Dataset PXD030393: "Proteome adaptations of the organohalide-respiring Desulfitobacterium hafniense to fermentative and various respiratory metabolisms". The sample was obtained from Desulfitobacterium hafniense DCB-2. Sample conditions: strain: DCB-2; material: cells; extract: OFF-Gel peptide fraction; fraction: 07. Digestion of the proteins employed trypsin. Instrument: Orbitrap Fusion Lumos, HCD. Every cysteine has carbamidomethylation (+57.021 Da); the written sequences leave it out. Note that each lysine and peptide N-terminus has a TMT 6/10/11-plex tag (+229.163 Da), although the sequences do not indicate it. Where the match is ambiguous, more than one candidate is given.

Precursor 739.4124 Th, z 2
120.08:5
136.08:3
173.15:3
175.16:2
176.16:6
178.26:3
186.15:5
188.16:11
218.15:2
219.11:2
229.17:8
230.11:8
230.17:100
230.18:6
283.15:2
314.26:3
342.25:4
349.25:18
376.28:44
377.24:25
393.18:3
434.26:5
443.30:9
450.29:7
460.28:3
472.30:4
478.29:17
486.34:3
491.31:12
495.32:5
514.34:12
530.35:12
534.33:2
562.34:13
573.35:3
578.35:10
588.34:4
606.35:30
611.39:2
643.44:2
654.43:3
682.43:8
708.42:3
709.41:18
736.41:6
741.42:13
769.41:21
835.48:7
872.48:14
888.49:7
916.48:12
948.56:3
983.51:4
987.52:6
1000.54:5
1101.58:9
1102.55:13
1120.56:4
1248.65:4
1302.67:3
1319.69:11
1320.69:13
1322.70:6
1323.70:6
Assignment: FTQYFADK
Probability: 99%
Alternative assignments: -
PTMs: only the fixed ones
Calculated monoisotopic mass: 1476.8019 Da
Matched intensity: 69%
Cleavages seen: 7 of 7
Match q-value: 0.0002
Organism: Desulfitobacterium hafniense
Precursor neutral mass: 1476.810 Da
Fragment matches: [(230.17, "tag ion"), (376.28, "y(1)"), (606.35, "b(3)"), (377.24, "b(1)"), (769.41, "b(4)"), (349.25, "a(1)"), (709.41, "y(4)"), (478.29, "b(2)"), (872.48, "y(5)"), (741.42, "a(4)"), (562.34, "y(3)"), (1102.55, "b(7)"), (916.48, "b(5)"), (491.31, "y(2)"), (578.35, "a(3)"), (1101.58, "y(7)"), (230.11, "int(TQ)"), (888.49, "a(5)"), (450.29, "a(2)"), (987.52, "b(6)"), (120.08, "immonium F"), (1000.54, "y(6)"), (588.34, "b(3)-H2O"), (983.51, "y(6)-NH3"), (460.28, "b(2)-H2O"), (136.08, "immonium Y"), (393.18, "int(TQY)"), (219.11, "int(FA)")]